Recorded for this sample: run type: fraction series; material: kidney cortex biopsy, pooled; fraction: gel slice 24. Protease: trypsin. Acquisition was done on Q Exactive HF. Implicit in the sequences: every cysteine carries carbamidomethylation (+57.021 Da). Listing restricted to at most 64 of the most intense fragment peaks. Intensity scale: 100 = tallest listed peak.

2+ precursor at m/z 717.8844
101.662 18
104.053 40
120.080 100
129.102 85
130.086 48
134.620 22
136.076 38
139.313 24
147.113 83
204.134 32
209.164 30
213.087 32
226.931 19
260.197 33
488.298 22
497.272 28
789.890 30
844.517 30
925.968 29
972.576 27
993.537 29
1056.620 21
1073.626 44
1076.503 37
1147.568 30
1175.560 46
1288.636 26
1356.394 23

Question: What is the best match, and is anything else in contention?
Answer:
#1 [Acetyl]-TSMTQSLREVIK (firm, 99%)

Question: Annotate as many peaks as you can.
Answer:
129.102,y1-H2O
147.113,y1
130.086,y1-NH3
1175.560,b10
1073.626,y9
104.053,immonium M
1076.503,b9
260.197,y2
213.087,b2-H2O
844.517,y7
1147.568,a10
972.576,y8
1288.636,b11
488.298,y4
1056.620,y9-NH3

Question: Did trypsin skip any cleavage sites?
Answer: The number of missed sites is 1: after R8.